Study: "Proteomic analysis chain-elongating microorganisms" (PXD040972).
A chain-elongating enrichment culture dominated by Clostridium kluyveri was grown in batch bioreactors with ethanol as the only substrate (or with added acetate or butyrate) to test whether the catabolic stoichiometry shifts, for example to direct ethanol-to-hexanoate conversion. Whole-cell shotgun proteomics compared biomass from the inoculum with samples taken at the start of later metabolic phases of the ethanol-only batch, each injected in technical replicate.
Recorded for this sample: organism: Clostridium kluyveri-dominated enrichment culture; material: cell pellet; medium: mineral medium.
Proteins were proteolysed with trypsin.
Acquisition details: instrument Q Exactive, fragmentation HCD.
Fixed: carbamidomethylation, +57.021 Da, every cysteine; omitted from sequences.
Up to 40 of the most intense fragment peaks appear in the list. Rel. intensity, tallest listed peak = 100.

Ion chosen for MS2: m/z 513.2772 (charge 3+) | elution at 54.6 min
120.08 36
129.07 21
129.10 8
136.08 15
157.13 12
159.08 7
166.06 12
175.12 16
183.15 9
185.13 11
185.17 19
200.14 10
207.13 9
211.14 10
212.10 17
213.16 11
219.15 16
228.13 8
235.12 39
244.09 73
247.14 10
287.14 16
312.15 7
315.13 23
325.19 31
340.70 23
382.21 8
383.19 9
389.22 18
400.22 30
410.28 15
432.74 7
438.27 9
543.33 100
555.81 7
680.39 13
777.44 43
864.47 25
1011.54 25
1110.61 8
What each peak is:
175.12: y1
543.33: y5
680.39: y6
340.70: y6++
777.44: y7
389.22: y7++
864.47: y8
432.74: y8++
1011.54: y9
1110.61: y10
555.81: y10++
129.07: b2
244.09: b3
315.13: b4
287.14: a4
157.13: int AI-CO
185.13: int AI
185.17: int IV-CO
213.16: int IV
219.15: int VF-CO
235.12: int PH
247.14: int VF
120.08: imm F
ID: AGN[+0.9840]AIVFSPHPTAVR
Assignment confidence: 98%
Modifications: deamidation on N3
Formula: C69H108N20O20
Theoretical neutral mass: 1536.8049 Da
Precursor error: +3.2 ppm
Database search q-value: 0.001
Neutral mass: 1536.810 Da